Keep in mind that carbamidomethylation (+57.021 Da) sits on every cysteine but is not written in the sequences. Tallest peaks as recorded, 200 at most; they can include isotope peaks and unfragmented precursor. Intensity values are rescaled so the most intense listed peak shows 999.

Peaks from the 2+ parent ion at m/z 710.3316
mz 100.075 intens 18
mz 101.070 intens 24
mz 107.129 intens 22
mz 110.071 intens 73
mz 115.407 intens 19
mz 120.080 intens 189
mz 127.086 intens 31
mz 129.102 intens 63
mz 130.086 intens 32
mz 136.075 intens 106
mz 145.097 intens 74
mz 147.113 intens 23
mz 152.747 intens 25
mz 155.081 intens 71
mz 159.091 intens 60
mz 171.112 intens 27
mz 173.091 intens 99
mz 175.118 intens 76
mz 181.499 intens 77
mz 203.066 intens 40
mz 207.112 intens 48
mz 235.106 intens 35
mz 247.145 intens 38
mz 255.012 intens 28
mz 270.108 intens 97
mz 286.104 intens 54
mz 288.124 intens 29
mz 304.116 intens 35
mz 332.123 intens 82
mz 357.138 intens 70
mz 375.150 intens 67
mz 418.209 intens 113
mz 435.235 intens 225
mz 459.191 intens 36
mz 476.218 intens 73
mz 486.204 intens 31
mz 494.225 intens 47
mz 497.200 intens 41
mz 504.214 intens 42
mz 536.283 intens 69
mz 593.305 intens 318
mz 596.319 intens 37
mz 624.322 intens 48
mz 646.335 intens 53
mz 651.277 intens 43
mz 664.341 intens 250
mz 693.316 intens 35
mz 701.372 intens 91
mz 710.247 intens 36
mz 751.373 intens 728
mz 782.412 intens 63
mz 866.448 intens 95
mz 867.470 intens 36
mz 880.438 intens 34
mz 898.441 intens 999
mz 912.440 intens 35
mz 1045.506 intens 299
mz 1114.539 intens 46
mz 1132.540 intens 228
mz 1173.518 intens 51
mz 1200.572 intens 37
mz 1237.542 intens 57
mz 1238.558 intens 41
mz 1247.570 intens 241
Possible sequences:
  ATDSFFSAGTPYR (prob. 0.99)
Modified residues: none; Chemical formula: C64H90N16O21; Theoretical neutral mass: 1418.6466 Da; Share of listed intensity explained: 76%; Observed mass: 1418.649 Da; Order taken from the database: A1-T2, P11-Y12
Annotated peaks: 120.080 immonium F, 136.075 immonium Y, 145.097 a_2, 155.081 b_2-H2O, 173.091 b_2, 175.118 y_1, 203.066 int DS, 207.112 int SF-CO, 235.106 int SF, 270.108 b_3-H2O, 286.104 int TDS-H2O, 304.116 int TDS, 357.138 b_4-H2O, 375.150 b_4, 418.209 y_3-NH3, 435.235 y_3, 497.200 int DSFF, 504.214 b_5-H2O, 536.283 y_4, 593.305 y_5, 646.335 y_6-H2O, 651.277 b_6-H2O, 664.341 y_6, 751.373 y_7, 880.438 y_8-H2O, 898.441 y_8, 1045.506 y_9, 1114.539 y_10-H2O, 1132.540 y_10, 1247.570 y_11

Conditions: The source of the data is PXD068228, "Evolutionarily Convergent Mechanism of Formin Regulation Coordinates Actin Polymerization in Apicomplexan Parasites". Taxon: Toxoplasma gondii ME49. Sample details: strain: ME49; extract: in-gel tryptic digest. Protease used: trypsin. The instrument in this experiment was Orbitrap Eclipse.